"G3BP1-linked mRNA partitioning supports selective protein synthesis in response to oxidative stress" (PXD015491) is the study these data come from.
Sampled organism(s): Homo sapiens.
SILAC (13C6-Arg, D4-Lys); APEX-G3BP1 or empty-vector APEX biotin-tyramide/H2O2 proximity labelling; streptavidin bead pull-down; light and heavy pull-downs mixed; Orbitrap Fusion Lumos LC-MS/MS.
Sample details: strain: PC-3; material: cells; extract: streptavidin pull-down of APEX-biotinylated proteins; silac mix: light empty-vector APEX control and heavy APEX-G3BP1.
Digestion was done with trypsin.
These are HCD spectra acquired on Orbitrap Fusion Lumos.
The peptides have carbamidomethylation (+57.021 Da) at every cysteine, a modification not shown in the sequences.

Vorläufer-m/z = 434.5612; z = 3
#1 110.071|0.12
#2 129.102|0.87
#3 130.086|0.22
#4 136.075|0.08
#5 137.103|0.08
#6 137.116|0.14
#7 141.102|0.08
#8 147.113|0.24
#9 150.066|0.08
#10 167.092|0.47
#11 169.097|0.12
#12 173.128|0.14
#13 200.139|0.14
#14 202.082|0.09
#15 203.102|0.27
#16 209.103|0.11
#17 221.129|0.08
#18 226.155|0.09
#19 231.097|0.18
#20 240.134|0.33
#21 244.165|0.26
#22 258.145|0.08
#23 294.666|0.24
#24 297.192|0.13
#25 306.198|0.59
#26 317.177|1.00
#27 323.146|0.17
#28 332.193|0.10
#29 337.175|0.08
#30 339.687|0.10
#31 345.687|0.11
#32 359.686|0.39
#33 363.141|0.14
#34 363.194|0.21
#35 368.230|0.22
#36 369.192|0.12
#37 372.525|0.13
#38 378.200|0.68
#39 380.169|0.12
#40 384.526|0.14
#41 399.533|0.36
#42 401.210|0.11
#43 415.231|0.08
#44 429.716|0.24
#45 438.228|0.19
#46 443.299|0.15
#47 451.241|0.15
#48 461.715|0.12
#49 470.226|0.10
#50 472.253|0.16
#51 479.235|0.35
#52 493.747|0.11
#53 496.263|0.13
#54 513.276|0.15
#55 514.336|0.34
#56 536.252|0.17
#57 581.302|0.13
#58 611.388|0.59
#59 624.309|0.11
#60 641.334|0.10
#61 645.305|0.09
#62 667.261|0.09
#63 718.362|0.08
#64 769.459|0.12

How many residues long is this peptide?
13 amino acid residues.

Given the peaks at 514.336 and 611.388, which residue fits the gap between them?
With a residue mass of 97.053, proline (P) matches the gap of 97.052.

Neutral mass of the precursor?
1300.662 Da, from (m/z − 1.00728) × 3.

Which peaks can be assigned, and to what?
147.113 y1
244.165 y2
443.299 y4
514.336 y5
611.388 y6
306.198 y6^2
769.459 y8
231.097 b2
129.102 y1-H2O
130.086 y1-NH3
226.155 y2-H2O
203.102 a2
240.134 APA internal
297.192 AKP internal
368.230 PAAK internal

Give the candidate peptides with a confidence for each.
  TENSTSAPAAKPK	99%